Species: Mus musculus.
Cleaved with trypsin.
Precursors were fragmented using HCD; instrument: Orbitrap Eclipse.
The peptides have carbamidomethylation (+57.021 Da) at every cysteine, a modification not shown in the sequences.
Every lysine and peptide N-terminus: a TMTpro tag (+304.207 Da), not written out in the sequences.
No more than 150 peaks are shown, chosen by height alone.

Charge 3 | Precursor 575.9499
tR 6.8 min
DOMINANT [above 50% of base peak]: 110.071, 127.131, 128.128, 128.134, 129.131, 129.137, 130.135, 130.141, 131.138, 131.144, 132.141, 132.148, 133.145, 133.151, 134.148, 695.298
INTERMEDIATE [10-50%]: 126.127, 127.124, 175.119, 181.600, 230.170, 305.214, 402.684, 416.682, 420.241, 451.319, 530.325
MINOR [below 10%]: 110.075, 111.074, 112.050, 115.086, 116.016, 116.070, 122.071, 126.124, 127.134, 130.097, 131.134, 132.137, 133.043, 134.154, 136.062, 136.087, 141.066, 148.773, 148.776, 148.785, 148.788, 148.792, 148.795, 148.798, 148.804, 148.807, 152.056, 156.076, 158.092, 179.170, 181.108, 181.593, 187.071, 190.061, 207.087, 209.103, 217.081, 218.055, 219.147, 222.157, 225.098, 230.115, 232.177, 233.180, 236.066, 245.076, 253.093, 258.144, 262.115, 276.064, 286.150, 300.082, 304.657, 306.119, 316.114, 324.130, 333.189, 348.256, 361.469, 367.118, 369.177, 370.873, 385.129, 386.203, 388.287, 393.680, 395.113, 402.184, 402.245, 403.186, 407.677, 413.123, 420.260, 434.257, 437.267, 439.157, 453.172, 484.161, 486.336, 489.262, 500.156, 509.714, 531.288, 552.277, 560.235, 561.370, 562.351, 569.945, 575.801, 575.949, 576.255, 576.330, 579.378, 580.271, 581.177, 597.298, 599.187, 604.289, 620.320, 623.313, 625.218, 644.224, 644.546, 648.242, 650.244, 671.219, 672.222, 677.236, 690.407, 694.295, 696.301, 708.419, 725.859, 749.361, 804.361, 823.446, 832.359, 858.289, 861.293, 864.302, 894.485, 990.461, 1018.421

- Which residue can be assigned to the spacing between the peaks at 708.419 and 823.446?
  It works out to 115.027, which fits aspartate (D) (residue mass 115.027).

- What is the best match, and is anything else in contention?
  DCDHADEQK
Confidence: 99%
Alternative assignments: n/a

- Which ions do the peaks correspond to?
  110.071 imm(H), 111.074 imm(H) isotope, 126.124 reporter, 126.127 reporter, 127.124 reporter, 127.131 reporter, 127.134 reporter, 128.128 reporter, 128.134 reporter, 129.131 reporter, 129.137 reporter, 130.135 reporter, 130.141 reporter, 131.134 reporter, 131.138 reporter, 131.144 reporter, 132.137 reporter, 132.141 reporter, 132.148 reporter, 133.043 imm(C(cam)), 133.145 reporter, 133.151 reporter, 134.148 reporter, 134.154 reporter, 305.214 tag ion, 316.114 internal ADE, 324.130 internal DHA, 407.677 b4-H2O++, 413.123 internal CDH, 416.682 b4++, 420.241 b1, 439.157 internal DHAD, 451.319 y1, 453.172 internal HADE, 484.161 internal CDHA, 509.714 b6++, 552.277 a2, 561.370 y2-H2O, 562.351 y2-NH3, 569.945 prec-H2O+++, 575.949 prec+++, 579.378 y2, 580.271 b2, 690.407 y3-H2O, 695.298 b3, 696.301 b3 isotope, 708.419 y3, 804.361 a4, 823.446 y4, 832.359 b4, 894.485 y5, 1018.421 b6